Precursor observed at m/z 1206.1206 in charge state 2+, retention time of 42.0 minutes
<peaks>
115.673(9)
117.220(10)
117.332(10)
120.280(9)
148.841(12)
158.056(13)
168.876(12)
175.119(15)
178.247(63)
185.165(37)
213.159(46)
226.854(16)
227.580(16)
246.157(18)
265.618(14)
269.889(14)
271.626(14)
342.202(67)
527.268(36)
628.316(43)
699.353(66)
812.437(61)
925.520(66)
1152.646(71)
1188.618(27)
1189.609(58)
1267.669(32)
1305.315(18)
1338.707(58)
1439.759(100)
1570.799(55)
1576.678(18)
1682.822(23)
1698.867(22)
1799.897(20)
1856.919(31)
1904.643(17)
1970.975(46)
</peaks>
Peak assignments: 175.119: y1; 185.165: a2; 213.159: b2; 246.157: y2; 342.202: b3; 527.268: y5; 628.316: y6; 699.353: y7; 812.437: y8; 925.520: y9; 1152.646: y11; 1267.669: y12; 1338.707: y13; 1439.759: y14; 1570.799: y15; 1698.867: y16; 1799.897: y17; 1856.919: y18; 1970.975: y19
Assignment: VIEVNGTQMTADNIIIATGSHAR
Confidence: confident, 99%
Mods: none
Chemical formula: C101H171N31O35S
Calculated mass: 2410.2275 Da
Bonds covered: 18 of 22
Precursor neutral mass: 2410.227 Da
Residues whose order the peaks leave open: V1-I2, N13-I14, G19-H21

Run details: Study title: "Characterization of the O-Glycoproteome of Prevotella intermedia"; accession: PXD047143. The sample was prepared from Prevotella intermedia ATCC 25611 = DSM 20706. Recorded for this sample: strain: ATCC 25611. The protein sample was treated with trypsin for digestion. The instrument used was Orbitrap Fusion Lumos.